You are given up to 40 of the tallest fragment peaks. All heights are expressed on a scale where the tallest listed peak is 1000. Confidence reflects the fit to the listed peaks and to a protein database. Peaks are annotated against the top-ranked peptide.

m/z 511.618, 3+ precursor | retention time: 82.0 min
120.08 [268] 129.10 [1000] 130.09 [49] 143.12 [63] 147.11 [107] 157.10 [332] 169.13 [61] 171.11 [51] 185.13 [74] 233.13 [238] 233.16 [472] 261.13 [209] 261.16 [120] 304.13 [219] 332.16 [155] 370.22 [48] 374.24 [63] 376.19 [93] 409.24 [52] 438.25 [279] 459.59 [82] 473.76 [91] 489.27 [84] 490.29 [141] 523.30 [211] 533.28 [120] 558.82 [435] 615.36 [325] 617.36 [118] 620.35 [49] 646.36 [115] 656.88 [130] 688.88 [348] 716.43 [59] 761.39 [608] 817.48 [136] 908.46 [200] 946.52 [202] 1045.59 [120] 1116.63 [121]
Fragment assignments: a2 = 129.10, y1-NH3 = 130.09, internal AV-CO = 143.12, y1 = 147.11, b2 = 157.10, internal AV = 171.11, internal LA = 185.13, internal M(+15.99)L-CO = 233.13, internal M(+15.99)L = 261.13, b3 = 304.13, internal M(+15.99)LA = 332.16, y3 = 374.24, y7^2 = 409.24, y12^3 = 459.59, y8^2 = 473.76, y4 = 489.27, prec-CH4SO^3 = 490.29, y9^2 = 523.30, y10^2 = 558.82, y11^2 = 615.36, y5 = 617.36, y12-CH4SO^2 = 656.88, y12^2 = 688.88, y6 = 716.43, y7 = 817.48, y8 = 946.52, y9 = 1045.59, y10 = 1116.63
ID: GVM(+15.99)LAVETVKDNLK (prob. 99%)
Matched intensity: 68% | Bonds covered: 11 of 13 | Source protein: Heat shock protein 60A (Hsp60A, O02649) | Position in protein: 139-152 | Measured neutral mass: 1531.832 Da

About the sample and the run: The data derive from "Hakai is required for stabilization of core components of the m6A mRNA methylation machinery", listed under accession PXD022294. The sample was prepared from Drosophila melanogaster. The sample: strain: S2R+; material: cells; silac mix: Hakai knockdown (heavy) vs lacZ control knockdown (light), forward. Digestion protease: trypsin. Instrument: Q Exactive Plus; fragmentation: HCD.